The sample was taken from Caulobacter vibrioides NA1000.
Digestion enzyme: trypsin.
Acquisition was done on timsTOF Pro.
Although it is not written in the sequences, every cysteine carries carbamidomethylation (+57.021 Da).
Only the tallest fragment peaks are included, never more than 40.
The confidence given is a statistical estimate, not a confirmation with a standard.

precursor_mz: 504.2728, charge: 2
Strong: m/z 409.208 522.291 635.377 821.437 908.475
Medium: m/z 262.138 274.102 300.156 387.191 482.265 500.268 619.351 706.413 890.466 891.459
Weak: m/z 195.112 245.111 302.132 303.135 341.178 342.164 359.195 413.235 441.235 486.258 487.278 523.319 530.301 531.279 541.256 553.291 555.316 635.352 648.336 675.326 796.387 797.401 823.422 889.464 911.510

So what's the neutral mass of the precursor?
1006.531 Da, where the mass equals 2 times (m/z − 1.00728).

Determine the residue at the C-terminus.
It is lysine (K).

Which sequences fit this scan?
VSDALLFDK
Confidence: 99%
Not ruled out: none

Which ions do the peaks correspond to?
262.138 y2; 409.208 y3; 522.291 y4; 635.377 y5; 706.413 y6; 821.437 y7; 908.475 y8; 302.132 b3; 486.258 b5; 245.111 y2-NH3; 890.466 y8-H2O; 891.459 y8-NH3; 274.102 internal-SDA; 300.156 internal-DAL

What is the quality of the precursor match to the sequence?
With a calculated m/z of 504.2740, the error comes to -2.4 ppm.

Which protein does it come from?
LPS-assembly protein LptD (lptD, A0A0H3CA88), residues 347 to 355.